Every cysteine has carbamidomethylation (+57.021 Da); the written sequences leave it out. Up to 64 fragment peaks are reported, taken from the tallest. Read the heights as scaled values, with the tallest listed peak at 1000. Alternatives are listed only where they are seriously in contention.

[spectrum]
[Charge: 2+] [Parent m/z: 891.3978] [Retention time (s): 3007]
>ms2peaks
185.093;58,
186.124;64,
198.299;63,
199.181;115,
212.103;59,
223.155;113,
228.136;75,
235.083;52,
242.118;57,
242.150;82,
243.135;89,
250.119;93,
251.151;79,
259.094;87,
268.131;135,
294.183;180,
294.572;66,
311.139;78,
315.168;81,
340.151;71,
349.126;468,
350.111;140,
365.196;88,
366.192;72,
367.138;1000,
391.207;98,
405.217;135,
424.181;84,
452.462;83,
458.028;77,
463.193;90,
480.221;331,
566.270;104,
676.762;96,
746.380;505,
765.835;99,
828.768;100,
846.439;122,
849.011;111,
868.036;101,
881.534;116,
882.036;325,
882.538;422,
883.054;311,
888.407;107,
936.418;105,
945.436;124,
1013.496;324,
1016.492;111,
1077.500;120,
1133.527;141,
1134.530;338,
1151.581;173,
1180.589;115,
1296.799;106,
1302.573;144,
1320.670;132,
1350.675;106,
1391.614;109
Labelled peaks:
| m/z | ion |
|---|---|
| 294.183 | y2 +FK |
| 945.436 | y7 |
| 1302.573 | y10 +LED |
| 367.138 | b3 +DNH |
| 480.221 | b4 +L |
| 405.217 | y3-H2O |
| 349.126 | b3-H2O |
| 350.111 | b3-NH3 |
| 463.193 | b4-NH3 |
| 365.196 | NHL internal |
Hits:
- DNHLLEDYTEEEFK - 0.80
Precursor neutral mass: 1780.781 Da

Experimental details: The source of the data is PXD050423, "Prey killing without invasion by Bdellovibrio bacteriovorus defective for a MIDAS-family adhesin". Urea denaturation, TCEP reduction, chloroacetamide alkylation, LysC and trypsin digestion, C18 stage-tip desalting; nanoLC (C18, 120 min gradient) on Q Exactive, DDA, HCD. Sample conditions: organism: Escherichia coli prey with Bdellovibrio bacteriovorus predator; strain: B. bacteriovorus HD100 Δbd0875 on E. coli S17-1; material: empty bdelloplasts enriched by Percoll gradient; genotype: predator deletion of bd0875 (MIDAS adhesin). Enzyme: trypsin. These are HCD spectra acquired on Q Exactive.